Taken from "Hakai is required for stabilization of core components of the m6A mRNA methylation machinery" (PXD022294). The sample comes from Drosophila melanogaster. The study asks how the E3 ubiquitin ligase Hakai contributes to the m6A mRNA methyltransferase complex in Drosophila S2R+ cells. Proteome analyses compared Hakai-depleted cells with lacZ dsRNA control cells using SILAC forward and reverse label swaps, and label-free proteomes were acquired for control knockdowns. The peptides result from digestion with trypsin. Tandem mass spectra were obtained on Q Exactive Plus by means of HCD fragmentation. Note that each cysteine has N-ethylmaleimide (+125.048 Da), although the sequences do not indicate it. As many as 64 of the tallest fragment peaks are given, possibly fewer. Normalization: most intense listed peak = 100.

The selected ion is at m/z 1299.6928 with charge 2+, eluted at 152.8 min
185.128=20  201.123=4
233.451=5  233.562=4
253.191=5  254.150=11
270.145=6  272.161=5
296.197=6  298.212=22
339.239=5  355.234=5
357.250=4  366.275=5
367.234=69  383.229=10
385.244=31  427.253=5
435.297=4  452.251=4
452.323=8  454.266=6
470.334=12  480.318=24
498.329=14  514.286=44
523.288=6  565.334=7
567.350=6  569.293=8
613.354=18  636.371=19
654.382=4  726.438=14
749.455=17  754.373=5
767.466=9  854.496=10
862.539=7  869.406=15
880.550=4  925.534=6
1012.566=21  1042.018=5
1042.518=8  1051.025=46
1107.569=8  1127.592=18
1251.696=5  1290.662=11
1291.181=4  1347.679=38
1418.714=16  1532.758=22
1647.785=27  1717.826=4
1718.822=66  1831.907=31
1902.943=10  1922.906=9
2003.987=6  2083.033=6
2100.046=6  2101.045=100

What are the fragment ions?
  427.25 y3
  514.29 y4
  613.35 y5
  726.44 y6
  854.50 y7
  925.53 y8
  1012.57 y9
  1127.59 y10
  1290.66 y11
  1347.68 y12
  1418.71 y13
  1532.76 y14
  1647.79 y15
  1718.82 y16
  1831.91 y17
  1902.94 y18
  2003.99 y19
  2101.05 y20
  1051.03 y20 2+
  1107.57 y21 2+
  185.13 b2
  298.21 b3
  385.24 b4
  498.33 b5
  767.47 b8
  880.55 b9
  1251.70 b13
  2083.03 y20-H2O
  1042.02 y20-H2O 2+
  1042.52 y20-NH3 2+
  367.23 b4-H2O
  480.32 b5-H2O
  749.46 b8-H2O
  862.54 b9-H2O
  357.25 a4
  470.33 a5
  1291.18 precursor-NH3 2+
  201.12 internal LS
  270.15 internal PTA
  383.23 internal LPTA
  454.27 internal PTAIA
  569.29 internal PTAIAD

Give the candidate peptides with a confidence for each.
{"ALLSLPTAIADNAGYDSAQLVSELR(+10)": "99%"}

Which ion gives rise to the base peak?
The ion y20 accounts for m/z 2101.045: the last 20 residues (PTAIADNAGYDSAQLVSELR), charge 1+.

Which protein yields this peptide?
T-complex protein 1 subunit beta (CCT2, Q9W392), residues 442 to 466.

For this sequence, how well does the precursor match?
m/z calculated: 1299.6861. Resulting error: +5.2 ppm.

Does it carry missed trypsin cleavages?
No missed cleavages.